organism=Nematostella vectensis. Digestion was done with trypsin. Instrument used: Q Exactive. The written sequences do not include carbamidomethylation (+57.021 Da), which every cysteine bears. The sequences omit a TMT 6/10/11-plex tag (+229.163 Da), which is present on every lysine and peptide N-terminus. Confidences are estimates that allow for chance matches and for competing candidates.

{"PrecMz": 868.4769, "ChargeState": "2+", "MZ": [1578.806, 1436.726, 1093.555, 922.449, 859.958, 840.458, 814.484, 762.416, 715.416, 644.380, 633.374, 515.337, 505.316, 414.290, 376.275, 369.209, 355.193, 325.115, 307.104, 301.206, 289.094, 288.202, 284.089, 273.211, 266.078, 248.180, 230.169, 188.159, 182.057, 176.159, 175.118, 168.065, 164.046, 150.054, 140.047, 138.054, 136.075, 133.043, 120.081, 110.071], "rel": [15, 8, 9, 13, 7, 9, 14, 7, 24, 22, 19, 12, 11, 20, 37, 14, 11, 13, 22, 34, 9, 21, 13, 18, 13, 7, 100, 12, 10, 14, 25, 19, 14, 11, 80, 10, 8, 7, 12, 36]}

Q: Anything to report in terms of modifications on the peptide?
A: No, there is none to report.

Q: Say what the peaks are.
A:
m/z 376.275: y1 +K
m/z 505.316: y2 +E
m/z 633.374: y4 +GA
m/z 762.416: y5 +E
m/z 922.449: y6 +C
m/z 301.206: b1 +A
m/z 414.290: b2 +L
m/z 515.337: b3 +T
m/z 644.380: b4 +E
m/z 715.416: b5 +A
m/z 814.484: b6 +V
m/z 273.211: a1
m/z 859.958: precursor-NH3²⁺
m/z 133.043: Imm-C(cam)
m/z 230.169: tag ion

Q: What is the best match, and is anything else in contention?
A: ALTEAVCEGAEK (good)

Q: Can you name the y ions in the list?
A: y1, y2, y4, y5 and y6.

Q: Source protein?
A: Uncharacterized protein (NEMVEDRAFT_v1g207976, A7S7G8), residues 549 to 560.

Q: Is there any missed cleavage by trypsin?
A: There are none.